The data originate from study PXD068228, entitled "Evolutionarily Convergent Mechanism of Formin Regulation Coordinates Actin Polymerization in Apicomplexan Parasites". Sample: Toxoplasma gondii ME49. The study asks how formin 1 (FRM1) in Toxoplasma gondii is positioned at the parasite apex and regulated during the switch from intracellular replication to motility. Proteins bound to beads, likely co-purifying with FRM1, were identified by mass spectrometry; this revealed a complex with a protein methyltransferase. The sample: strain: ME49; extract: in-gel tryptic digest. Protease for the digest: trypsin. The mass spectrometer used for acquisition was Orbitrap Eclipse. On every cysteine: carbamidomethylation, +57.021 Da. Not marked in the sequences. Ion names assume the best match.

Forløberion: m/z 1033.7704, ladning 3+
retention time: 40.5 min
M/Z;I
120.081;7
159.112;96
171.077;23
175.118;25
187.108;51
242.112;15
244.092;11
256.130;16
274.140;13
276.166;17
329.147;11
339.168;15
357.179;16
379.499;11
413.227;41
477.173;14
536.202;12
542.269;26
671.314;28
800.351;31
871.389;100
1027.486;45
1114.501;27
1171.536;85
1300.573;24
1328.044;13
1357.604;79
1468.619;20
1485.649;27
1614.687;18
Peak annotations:
* 175.118 = y(1) +R
* 276.166 = y(2) +T
* 413.227 = y(3) +H
* 542.269 = y(4) +E
* 671.314 = y(5) +E
* 800.351 = y(6) +E
* 871.389 = y(7) +A
* 1027.486 = y(9) +GV
* 1114.501 = y(10) +S
* 1171.536 = y(11) +G
* 1300.573 = y(12) +E
* 1357.604 = y(13) +G
* 1485.649 = y(14) +Q
* 1614.687 = y(15) +E
* 187.108 = b(2) +SV
* 274.140 = b(3) +S
* 1468.619 = y(14)-NH3
* 256.130 = b(3)-H2O
* 357.179 = b(4)-H2O
* 159.112 = a(2)
* 244.092 = int. GEG
* 120.081 = Imm-F
First choice: SVSTANSSSSDAFDEEQGEGSGVAEEEHTR, 99%
Molecular formula: C122H187N37O58; Monoisotopic mass: 3098.2821 Da; Precursor mass error: +2.4 ppm; Intensity explained: 88%; Bonds covered: 16 of 29; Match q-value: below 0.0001; Protein: Transmembrane protein (TGME49_225330, S8G5S4); Residues: 150-179; Taxon: Toxoplasma gondii; Order taken from the database: S1-V2, T4-E15, G22-V23